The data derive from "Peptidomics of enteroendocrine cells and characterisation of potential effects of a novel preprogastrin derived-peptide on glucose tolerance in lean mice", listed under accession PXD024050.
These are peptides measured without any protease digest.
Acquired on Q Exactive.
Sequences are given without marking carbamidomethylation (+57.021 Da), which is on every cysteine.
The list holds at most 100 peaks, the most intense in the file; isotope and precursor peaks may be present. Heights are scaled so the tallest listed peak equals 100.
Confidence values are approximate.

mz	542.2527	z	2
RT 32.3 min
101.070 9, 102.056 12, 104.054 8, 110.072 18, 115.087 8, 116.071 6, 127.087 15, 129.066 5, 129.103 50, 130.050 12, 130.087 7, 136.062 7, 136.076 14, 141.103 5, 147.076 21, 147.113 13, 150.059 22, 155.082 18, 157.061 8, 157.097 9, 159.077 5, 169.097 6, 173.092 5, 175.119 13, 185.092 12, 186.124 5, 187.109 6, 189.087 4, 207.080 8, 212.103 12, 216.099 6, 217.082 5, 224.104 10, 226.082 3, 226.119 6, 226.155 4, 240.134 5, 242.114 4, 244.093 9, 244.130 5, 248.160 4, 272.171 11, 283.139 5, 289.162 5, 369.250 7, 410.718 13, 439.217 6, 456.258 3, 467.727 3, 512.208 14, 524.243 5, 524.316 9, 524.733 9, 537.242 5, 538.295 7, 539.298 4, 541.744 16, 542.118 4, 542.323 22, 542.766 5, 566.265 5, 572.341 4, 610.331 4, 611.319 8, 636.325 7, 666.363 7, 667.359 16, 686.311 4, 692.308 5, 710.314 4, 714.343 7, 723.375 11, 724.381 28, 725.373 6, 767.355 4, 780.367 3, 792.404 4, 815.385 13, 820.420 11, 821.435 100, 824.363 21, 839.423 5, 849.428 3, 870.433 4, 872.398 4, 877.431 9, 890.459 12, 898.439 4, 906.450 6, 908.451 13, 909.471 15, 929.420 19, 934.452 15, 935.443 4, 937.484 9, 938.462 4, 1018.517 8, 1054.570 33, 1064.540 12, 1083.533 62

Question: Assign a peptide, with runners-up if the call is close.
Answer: GPGGPRGGPSGGM
Posterior probability: 99%

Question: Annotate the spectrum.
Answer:
| m/z | ion |
|---|---|
| 150.059 | y1 |
| 929.420 | y11 |
| 155.082 | b2 |
| 934.452 | b12 |
| 127.087 | a2 |
| 815.385 | y9 |
| 212.103 | b3 |
| 877.431 | b11 |
| 207.080 | y2 |
| 104.054 | imm(M) |
| 636.325 | b8 |
| 906.450 | a12 |
| 439.217 | b11(2+) |
| 872.398 | y10 |
| 467.727 | b12(2+) |

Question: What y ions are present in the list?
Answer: y1, y2, y9, y10 and y11.

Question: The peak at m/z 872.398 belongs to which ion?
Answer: m/z 872.398 corresponds to y10, i.e. the last 10 residues (GPRGGPSGGM), charge 1+.

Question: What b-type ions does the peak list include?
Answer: b2, b3, b8, b11 and b12.

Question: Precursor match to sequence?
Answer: Referenced to the computed m/z of 542.2536, the error is -1.7 ppm.